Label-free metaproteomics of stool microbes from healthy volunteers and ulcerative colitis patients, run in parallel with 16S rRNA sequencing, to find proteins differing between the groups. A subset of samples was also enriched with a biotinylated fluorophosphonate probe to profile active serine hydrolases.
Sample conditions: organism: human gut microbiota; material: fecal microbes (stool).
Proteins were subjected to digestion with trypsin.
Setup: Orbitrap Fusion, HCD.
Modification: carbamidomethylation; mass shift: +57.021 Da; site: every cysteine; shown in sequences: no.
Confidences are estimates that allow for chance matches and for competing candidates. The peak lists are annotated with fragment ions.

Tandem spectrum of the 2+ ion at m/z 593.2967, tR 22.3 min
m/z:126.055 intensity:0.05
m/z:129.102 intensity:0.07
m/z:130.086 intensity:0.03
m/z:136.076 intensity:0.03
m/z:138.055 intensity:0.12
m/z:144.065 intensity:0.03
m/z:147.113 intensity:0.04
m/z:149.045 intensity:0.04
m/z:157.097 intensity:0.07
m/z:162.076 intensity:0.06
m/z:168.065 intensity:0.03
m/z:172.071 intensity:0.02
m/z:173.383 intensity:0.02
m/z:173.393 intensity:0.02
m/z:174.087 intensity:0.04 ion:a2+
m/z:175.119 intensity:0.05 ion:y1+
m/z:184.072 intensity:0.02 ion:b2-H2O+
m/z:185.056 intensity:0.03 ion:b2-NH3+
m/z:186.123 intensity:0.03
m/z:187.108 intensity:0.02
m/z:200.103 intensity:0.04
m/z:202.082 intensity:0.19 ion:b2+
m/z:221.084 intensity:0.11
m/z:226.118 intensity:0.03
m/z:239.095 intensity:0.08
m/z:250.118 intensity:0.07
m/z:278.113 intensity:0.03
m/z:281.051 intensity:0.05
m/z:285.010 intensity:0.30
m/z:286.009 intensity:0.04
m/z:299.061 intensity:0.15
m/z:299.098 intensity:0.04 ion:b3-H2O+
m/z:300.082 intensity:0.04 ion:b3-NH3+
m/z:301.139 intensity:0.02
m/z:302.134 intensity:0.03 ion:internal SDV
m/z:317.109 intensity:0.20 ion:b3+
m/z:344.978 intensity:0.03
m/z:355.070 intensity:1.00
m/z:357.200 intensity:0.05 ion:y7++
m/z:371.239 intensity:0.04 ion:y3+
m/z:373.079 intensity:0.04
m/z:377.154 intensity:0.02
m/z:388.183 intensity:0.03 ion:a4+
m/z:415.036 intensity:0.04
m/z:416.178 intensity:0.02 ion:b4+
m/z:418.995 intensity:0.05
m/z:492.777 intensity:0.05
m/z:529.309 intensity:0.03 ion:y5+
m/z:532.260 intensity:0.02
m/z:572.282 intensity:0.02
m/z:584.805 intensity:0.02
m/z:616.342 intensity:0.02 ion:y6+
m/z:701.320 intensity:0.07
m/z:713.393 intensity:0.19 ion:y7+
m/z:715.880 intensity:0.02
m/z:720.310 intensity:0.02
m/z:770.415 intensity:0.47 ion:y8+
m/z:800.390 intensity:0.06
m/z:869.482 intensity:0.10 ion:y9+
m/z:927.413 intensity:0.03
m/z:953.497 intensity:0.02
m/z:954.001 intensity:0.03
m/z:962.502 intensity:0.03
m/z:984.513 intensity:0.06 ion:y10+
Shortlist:
- NSDVGPSGTPVR	99%
Modified residues: none
Elemental formula: C48H80N16O19
Precursor mass error: +0.2 ppm
Explained intensity: 34%
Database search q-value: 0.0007
Neutral mass: 1184.579 Da
Order taken from the database: N1-S2, G8-T9, P10-V11